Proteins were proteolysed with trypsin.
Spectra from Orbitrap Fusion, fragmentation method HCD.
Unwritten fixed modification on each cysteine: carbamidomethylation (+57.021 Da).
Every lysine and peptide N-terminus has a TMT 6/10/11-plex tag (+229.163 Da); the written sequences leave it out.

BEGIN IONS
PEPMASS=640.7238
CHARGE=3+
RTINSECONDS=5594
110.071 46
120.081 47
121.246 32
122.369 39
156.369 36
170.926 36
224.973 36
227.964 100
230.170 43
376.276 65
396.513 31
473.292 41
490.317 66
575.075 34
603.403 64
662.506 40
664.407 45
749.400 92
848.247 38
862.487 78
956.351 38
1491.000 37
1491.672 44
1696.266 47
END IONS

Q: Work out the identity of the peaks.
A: 230.170 -> tag ion, 376.276 -> y1, 473.292 -> y7++, 490.317 -> y2, 603.403 -> y3, 749.400 -> b4, 862.487 -> b5

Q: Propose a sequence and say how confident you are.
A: IYQDLLATAVLNK (almost certain)

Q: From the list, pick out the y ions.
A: y1, y2, y3 and y7.

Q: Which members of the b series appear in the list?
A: b4 and b5.